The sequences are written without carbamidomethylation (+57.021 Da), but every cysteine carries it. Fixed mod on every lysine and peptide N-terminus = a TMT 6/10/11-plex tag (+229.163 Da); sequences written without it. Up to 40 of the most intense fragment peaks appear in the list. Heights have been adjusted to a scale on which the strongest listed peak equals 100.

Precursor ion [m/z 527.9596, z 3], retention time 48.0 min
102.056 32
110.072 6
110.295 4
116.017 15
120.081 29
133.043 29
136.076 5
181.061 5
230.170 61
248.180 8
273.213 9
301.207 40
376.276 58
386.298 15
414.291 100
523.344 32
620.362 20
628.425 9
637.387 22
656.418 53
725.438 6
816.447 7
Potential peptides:
#1 ALLECENFK (99%)
Elemental formula: C65[13C]8H118N14[15N]2O20S | Theoretical neutral mass: 1580.8638 Da | Backbone bonds with an ion: 7 of 8 | Observed mass: 1580.857 Da
Explained peaks:
* 376.276 = y1
* 523.344 = y2
* 637.387 = y3
* 301.207 = b1
* 414.291 = b2
* 656.418 = b4
* 816.447 = b5
* 620.362 = y3-NH3
* 273.213 = a1
* 386.298 = a2
* 628.425 = a4
* 102.056 = immonium E
* 120.081 = immonium F
* 133.043 = immonium C(cam)
* 230.170 = cleaved tag

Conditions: Sample organism: Danio rerio. Recorded for this sample: material: liver; time: 21 days exposure. Cleavage enzyme: trypsin. MS instrument: Q Exactive.